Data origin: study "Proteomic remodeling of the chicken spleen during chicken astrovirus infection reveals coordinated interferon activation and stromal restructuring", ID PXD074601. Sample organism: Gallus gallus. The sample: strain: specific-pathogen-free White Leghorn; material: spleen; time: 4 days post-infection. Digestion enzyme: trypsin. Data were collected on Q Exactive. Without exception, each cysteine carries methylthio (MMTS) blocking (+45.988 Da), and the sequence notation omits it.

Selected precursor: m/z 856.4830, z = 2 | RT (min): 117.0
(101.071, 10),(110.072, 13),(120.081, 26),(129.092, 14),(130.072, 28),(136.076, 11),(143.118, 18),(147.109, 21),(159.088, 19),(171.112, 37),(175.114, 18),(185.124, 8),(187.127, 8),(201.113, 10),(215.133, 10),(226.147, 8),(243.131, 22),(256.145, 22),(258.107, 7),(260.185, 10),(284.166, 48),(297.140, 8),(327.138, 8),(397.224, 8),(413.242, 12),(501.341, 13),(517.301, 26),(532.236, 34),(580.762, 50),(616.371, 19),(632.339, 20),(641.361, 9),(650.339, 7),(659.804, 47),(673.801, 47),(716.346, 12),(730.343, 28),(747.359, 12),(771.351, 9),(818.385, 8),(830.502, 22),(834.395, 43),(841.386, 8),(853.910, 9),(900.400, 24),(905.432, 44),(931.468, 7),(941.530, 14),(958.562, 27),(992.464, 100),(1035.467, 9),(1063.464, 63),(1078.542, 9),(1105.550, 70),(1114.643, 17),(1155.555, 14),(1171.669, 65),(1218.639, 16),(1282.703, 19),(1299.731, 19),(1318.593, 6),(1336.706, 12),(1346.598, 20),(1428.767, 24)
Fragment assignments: 501.341 y4 | 616.371 y5 | 830.502 y7 | 958.562 y8 | 1114.643 y10 | 1171.669 y11 | 1299.731 y12 | 1428.767 y13 | 171.112 b2 | 413.242 b4 | 941.530 y8-17 | 1282.703 y12-17 | 641.361 y12-18(2+) | 143.118 a2 | 101.071 immonium Q
Suggested sequence: AVIEQGGVQTIDQLIK [very high, 99%]
Modified residues: none; Formula: C75H130N20O25; Cleavages seen: 9 of 15; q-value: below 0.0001; Order taken from the database: A1-V2, G7-V8, T10-I11, Q13-K16